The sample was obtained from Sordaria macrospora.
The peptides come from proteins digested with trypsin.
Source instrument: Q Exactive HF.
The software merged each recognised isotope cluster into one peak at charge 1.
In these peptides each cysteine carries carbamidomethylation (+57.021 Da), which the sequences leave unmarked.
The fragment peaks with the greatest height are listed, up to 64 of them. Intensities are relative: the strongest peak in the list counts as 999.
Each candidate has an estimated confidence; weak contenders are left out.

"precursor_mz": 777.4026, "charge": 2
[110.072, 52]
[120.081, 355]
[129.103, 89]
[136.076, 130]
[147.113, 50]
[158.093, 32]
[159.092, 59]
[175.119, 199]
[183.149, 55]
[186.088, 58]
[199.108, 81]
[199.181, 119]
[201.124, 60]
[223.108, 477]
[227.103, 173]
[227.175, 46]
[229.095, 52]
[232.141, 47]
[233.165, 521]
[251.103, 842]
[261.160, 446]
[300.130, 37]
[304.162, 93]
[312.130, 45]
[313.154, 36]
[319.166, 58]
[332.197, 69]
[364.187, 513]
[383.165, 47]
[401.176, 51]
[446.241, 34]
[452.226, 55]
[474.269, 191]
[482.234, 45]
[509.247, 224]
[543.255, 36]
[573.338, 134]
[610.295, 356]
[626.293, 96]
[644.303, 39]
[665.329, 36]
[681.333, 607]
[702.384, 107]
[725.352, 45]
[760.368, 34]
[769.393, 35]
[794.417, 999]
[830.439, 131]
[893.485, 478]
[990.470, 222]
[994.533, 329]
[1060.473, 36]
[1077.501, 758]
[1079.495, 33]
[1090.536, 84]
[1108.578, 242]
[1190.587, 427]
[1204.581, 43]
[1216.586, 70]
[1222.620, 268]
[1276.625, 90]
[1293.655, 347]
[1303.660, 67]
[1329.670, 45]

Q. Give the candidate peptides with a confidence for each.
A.
- FLANNTVLATGGYGR, probability 99%

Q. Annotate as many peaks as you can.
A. {"120.081": "immonium F", "136.076": "immonium Y", "158.093": "y1-NH3", "175.119": "y1", "186.088": "internal AN", "201.124": "internal TV", "229.095": "internal NN", "232.141": "y2", "233.165": "a2", "261.160": "b2", "300.130": "internal ANN", "332.197": "b3", "401.176": "internal ANNT", "446.241": "b4", "452.226": "y4", "509.247": "y5", "543.255": "b5-NH3", "610.295": "y6", "644.303": "b6-NH3", "681.333": "y7", "794.417": "y8", "893.485": "y9", "994.533": "y10", "1108.578": "y11", "1222.620": "y12", "1276.625": "y13-NH3", "1293.655": "y13"}

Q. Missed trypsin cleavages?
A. No.